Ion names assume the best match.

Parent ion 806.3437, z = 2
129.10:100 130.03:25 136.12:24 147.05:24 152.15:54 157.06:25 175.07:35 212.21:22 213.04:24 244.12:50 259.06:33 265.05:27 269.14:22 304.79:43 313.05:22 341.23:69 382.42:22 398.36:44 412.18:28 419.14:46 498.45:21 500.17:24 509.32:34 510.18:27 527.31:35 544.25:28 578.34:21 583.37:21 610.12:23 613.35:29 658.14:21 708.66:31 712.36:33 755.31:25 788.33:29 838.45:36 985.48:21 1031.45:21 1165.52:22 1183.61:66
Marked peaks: y1-H2O at 129.10; y1 at 147.05; a2 at 175.07; y2 at 244.12; b3-H2O at 313.05; y3 at 341.23; y4 at 398.36; y5 at 527.31; b5-NH3 at 610.12; b6-H3PO4 at 658.14; y7 at 755.31; y9 at 985.48; y11-H3PO4 at 1183.61
Candidates, best first:
* DSKS[+79.9663]EETLDEGPPK | 0.65
* DS[+79.9663]KSEETLDEGPPK | 0.25
Localization is not certain.
Protein match: Peptidyl-prolyl cis-trans isomerase FKBP3 (Fkbp3, Q62446)
Residues: 97-110
Organism: Mus musculus
Neutral mass: 1610.673 Da

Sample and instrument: Sampled organism(s): Mus musculus. Instrument = Orbitrap Fusion Lumos. Fragment masses are of low resolution, good to about 0.5 m/z.